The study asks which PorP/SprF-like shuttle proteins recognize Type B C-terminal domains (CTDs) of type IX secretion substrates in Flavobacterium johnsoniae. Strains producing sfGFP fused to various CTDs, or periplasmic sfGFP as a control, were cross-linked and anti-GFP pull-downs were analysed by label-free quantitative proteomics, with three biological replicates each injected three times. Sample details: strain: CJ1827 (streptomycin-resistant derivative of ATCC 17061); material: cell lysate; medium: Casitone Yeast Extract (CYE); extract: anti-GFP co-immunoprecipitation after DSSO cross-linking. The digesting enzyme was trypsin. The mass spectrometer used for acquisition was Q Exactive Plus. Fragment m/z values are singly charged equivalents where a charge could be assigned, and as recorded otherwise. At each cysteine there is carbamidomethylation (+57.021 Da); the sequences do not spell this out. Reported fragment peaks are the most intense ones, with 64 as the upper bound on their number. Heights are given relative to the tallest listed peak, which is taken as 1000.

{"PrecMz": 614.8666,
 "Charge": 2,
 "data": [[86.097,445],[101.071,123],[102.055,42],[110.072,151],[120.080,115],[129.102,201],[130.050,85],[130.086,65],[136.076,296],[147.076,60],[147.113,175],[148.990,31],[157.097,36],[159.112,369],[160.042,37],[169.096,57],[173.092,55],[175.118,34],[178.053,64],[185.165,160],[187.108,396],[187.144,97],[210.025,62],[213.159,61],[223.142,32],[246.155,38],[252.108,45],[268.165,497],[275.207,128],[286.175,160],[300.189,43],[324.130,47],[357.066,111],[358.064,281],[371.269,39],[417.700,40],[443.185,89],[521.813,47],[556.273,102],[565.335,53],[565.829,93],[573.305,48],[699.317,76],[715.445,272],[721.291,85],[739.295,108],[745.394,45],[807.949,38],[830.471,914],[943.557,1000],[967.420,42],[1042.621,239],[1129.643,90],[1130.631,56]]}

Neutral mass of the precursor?
First m/z − 1.00728, then × 2: 1227.719 Da.

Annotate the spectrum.
y(8) 943.557
y(7) 830.471
b(3)-H2O 268.165
immonium L/I 86.097
b(2) 187.108
a(2) 159.112
y(6) 715.445
y(9) 1042.621
y(1)-H2O 129.102
y(1) 147.113
int. VI-CO 185.165
b(3) 286.175
y(2) 275.207
int. DVNN 443.185
y(1)-NH3 130.086
int. VI 213.159
b(2)-H2O 169.096
y(10)++ 565.335
y(9)++ 521.813
int. SVI 300.189

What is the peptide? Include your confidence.
VSVIDVNNIKK (confident, 99%)